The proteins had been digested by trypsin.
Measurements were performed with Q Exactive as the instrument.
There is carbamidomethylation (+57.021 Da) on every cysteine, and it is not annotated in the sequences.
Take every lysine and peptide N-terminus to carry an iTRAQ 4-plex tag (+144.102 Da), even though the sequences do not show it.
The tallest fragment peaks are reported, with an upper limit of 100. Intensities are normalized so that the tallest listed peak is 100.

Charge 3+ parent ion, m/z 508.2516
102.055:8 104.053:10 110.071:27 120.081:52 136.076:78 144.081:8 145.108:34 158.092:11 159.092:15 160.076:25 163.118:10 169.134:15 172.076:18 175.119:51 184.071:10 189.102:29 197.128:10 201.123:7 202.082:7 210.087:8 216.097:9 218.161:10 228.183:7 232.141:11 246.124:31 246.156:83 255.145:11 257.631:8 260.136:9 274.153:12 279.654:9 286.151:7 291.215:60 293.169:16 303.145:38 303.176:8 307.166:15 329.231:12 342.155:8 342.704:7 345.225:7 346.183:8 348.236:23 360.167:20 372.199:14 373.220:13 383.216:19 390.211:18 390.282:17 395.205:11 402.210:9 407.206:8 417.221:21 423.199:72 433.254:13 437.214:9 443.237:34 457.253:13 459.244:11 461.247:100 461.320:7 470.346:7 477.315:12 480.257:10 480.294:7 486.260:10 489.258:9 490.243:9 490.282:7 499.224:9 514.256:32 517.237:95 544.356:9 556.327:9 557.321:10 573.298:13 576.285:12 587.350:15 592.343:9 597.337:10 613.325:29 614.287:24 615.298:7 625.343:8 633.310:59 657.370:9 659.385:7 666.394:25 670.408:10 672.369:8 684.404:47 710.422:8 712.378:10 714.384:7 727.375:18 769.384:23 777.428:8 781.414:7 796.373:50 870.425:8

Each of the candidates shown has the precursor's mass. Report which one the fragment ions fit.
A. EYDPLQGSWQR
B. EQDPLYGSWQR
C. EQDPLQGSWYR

B

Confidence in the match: 0.99
Fragment assignments: 175.12 = y1+; 303.18 = y2+; 489.26 = y3+; 576.29 = y4+; 633.31 = y5+; 796.37 = y6+; 274.15 = b1+; 402.21 = b2+; 517.24 = b3+; 614.29 = b4+; 727.38 = b5+; 158.09 = y1-NH3+; 286.15 = y2-NH3+; 615.30 = y5-H2O+; 499.22 = b3-H2O+; 246.16 = a1+; 102.06 = imm(E); 136.08 = imm(Y); 159.09 = imm(W); 145.11 = whole tag